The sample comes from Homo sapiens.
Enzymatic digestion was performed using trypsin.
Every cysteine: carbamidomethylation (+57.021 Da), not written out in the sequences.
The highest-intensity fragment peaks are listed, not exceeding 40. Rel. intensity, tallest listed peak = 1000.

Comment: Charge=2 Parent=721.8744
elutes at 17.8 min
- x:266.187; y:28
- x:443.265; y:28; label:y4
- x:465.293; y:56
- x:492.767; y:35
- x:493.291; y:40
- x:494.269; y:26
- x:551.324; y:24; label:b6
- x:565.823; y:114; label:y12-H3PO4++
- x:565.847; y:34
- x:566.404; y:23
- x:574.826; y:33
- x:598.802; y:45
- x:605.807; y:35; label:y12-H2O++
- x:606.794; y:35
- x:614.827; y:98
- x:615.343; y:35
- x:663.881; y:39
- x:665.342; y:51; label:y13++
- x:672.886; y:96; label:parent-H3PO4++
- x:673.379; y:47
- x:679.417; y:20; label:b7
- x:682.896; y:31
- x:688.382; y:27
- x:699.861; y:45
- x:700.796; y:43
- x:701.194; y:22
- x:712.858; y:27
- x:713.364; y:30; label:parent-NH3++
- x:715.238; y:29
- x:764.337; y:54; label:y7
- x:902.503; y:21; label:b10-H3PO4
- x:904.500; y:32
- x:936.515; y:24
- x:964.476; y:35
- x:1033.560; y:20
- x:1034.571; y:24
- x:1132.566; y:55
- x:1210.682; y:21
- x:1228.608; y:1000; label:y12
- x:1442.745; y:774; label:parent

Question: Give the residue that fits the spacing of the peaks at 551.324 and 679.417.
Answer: The peaks are 128.093 apart, matching lysine (K) with residue mass 128.095.

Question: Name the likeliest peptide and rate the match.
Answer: ITPPAAKPGS(ph)PQAK
Probability: 99%

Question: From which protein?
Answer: Nuclear pore complex protein Nup214 (NUP214, P35658), residues 669 to 682.

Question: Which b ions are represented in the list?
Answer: b6 and b7.

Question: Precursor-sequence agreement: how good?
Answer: The error is +0.8 ppm relative to the theoretical m/z of 721.8738.